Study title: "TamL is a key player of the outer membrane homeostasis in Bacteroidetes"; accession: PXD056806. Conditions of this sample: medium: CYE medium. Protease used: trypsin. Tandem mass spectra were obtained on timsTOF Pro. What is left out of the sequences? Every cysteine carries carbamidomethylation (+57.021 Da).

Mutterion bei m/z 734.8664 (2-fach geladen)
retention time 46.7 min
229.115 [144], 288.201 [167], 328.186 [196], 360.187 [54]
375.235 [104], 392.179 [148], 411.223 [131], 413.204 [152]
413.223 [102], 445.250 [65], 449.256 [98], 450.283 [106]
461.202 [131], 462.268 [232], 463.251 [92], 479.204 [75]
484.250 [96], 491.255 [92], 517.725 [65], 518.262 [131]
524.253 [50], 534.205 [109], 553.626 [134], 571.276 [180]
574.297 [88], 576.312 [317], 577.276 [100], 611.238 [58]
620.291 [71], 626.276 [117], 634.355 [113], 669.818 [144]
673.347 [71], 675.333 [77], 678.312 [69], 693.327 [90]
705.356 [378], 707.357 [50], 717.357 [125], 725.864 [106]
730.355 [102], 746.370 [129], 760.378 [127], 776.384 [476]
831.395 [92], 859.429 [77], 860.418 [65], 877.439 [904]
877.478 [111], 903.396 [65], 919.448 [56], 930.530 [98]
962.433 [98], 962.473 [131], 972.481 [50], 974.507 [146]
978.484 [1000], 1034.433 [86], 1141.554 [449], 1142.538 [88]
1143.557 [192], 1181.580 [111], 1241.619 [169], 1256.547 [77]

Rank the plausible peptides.
#1 LDVYTTAENSSLR, probability 99%

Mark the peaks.
229.115 [b2] | 288.201 [y2] | 328.186 [b3] | 375.235 [y3] | 462.268 [y4] | 463.251 [a4] | 491.255 [b4] | 571.276 [y10²⁺] | 574.297 [b5-H2O] | 576.312 [y5] | 669.818 [y12-NH3²⁺] | 675.333 [b6-H2O] | 705.356 [y6] | 725.864 [parent-H2O²⁺] | 746.370 [b7-H2O] | 776.384 [y7] | 859.429 [y8-H2O] | 860.418 [y8-NH3] | 877.439 [y8] | 978.484 [y9] | 1141.554 [y10]

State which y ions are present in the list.
y2, y3, y4, y5, y6, y7, y8, y9 and y10.

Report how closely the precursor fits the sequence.
We calculate m/z 734.8675, so the error is -1.6 ppm.